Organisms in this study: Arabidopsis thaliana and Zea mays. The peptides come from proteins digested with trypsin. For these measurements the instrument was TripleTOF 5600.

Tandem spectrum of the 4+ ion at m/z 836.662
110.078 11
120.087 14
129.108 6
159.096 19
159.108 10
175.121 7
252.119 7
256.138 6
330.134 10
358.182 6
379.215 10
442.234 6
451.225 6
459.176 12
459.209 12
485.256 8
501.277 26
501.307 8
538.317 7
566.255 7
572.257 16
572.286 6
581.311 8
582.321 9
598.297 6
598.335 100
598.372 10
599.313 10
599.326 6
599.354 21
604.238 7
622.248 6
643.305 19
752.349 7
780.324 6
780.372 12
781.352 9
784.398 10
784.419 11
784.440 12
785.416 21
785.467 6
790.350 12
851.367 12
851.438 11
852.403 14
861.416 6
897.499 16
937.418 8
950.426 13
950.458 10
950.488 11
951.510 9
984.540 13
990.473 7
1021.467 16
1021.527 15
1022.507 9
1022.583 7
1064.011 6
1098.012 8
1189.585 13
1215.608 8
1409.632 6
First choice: [Acetyl]-ATDELAHAVAPAPAGGDHSPAFSFSIWPPTQR (0.90)
PTMs: acetylation on the N-terminus
Elemental formula: C151H219N41O46
Share of listed intensity explained: 47%
Bonds covered: 15 of 31
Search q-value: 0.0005
Measured neutral mass: 3342.619 Da
Order not fixed by the main ion series: A1-D3, P11-A12, P13-F24, P29-Q31
Annotation: [(175.121, "y1"), (501.277, "y4"), (598.335, "y5"), (784.419, "y6"), (897.499, "y7"), (984.540, "y8"), (330.134, "b3"), (459.176, "b4"), (572.257, "b5"), (643.305, "b6"), (780.372, "b7"), (851.367, "b8"), (950.458, "b9"), (1021.467, "b10"), (1189.585, "b12"), (581.311, "y5-17"), (1098.012, "b23-18(2+)"), (379.215, "int(AHAV)"), (459.209, "int(TDEL)"), (159.096, "imm. W")]